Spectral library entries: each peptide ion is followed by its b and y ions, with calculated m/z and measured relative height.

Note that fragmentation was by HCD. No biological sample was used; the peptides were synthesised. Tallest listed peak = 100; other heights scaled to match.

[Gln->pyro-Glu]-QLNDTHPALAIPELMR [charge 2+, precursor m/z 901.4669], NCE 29
-----
1383.690 | 2.0% b13
1348.741 | 2.0% y12
1247.693 | 4.0% y11
1157.595 | 14.0% b11
1110.634 | 100.0% y10
1044.511 | 11.0% b10
1013.581 | 7.0% y9
973.474 | 7.0% b9
942.544 | 7.0% y8
860.390 | 6.0% b8
829.460 | 13.0% y7
758.423 | 9.0% y6
732.387 | 1.0% y13²⁺
692.300 | 36.0% b6
674.874 | 12.0% y12²⁺
645.339 | 27.0% y5
624.350 | 11.0% y11²⁺
555.821 | 3.0% y10²⁺
555.241 | 9.0% b5
454.193 | 6.0% b4
419.243 | 4.0% y3
339.166 | 2.0% b3
175.119 | 6.0% y1
-----

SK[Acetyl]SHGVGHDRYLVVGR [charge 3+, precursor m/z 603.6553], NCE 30
-----
947.433 | 5.0% b9
862.526 | 1.0% y7
817.924 | 2.0% b15²⁺
776.411 | 100.0% y14²⁺
739.879 | 5.0% b13²⁺
732.895 | 38.0% y13²⁺
706.425 | 1.0% y6
690.344 | 4.0% b12²⁺
664.365 | 58.0% y12²⁺
638.326 | 3.0% b6
635.854 | 7.0% y11²⁺
586.320 | 21.0% y10²⁺
557.809 | 1.0% y9²⁺
552.271 | 4.0% b10²⁺
539.257 | 2.0% b5
489.280 | 7.0% y8²⁺
482.236 | 7.0% b4
431.767 | 12.0% y7²⁺
345.177 | 8.0% b3
258.145 | 15.0% b2
175.119 | 6.0% y1
-----

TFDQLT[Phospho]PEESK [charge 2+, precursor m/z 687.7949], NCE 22
-----
1141.445 | 6.0% b9
1126.466 | 100.0% y9
1011.439 | 9.0% y8
883.381 | 47.0% y7
770.297 | 62.0% y6
637.271 | 10.0% y10²⁺
605.293 | 32.0% b5
589.283 | 69.0% y5
563.737 | 23.0% y9²⁺
492.209 | 22.0% b4
364.150 | 23.0% b3
363.187 | 6.0% y3
249.123 | 51.0% b2
234.145 | 19.0% y2
147.113 | 5.0% y1
-----

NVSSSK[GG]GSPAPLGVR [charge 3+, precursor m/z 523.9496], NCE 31
-----
1029.496 | 2.0% b10
861.406 | 4.0% b8
853.489 | 44.0% y9
796.468 | 13.0% y8
709.436 | 73.0% y7
678.865 | 21.0% y13²⁺
635.349 | 4.0% y12²⁺
612.383 | 12.0% y6
591.833 | 12.0% y11²⁺
548.317 | 8.0% y10²⁺
541.346 | 100.0% y5
515.252 | 1.0% b10²⁺
444.293 | 9.0% y4
431.207 | 1.0% b8²⁺
398.737 | 1.0% y8²⁺
355.221 | 13.0% y7²⁺
331.209 | 13.0% y3
306.695 | 1.0% y6²⁺
301.151 | 2.0% b3
274.187 | 1.0% y2
271.176 | 30.0% y5²⁺
214.119 | 28.0% b2
175.119 | 6.0% y1
-----

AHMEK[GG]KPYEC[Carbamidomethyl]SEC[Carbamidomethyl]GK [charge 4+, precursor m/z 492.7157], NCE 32
-----
1129.429 | 12.0% y9
869.313 | 7.0% y7
740.270 | 33.0% y6
711.324 | 10.0% b5
694.808 | 9.0% b10²⁺
632.939 | 4.0% y14³⁺
614.793 | 25.0% b9²⁺
580.240 | 97.0% y5
565.218 | 8.0% y9²⁺
550.271 | 13.0% b8²⁺
493.208 | 49.0% y4
469.186 | 13.0% b4
410.197 | 6.0% b9³⁺
370.639 | 7.0% y6²⁺
367.183 | 4.0% b8³⁺
364.165 | 82.0% y3
340.144 | 25.0% b3
290.623 | 3.0% y5²⁺
209.103 | 100.0% b2
204.134 | 28.0% y2
182.586 | 3.0% y3²⁺
147.113 | 11.0% y1
-----